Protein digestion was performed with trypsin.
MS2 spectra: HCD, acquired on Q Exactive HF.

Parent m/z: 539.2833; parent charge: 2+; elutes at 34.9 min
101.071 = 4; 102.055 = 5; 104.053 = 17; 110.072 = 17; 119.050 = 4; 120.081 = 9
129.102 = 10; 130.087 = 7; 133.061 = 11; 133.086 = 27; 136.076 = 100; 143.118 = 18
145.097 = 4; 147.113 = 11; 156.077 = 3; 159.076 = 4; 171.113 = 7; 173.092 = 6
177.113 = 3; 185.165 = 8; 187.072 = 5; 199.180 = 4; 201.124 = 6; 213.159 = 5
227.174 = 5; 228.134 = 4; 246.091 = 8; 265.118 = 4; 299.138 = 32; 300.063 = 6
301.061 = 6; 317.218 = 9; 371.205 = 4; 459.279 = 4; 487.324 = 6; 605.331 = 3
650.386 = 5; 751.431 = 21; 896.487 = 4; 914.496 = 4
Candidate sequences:
1. YYTYGIGIK 0.99
Mods: none
Elemental formula: C53H76N10O14
Calculated mass: 1076.5542 Da
Precursor neutral mass: 1076.552 Da
Order not shown by the fragments: G5-I6, G7-I8
What each peak is:
* 136.076 = imm. Y
* 299.138 = a(2)
* 751.431 = y(7)
* 143.118 = internal-GI-CO
* 147.113 = y(1)
* 129.102 = y(1)-H2O
* 317.218 = y(3)
* 171.113 = internal-GI
* 130.087 = y(1)-NH3
* 487.324 = y(5)
* 650.386 = y(6)
* 228.134 = internal-GIG
* 265.118 = internal-YT
* 896.487 = y(8)-H2O
* 914.496 = y(8)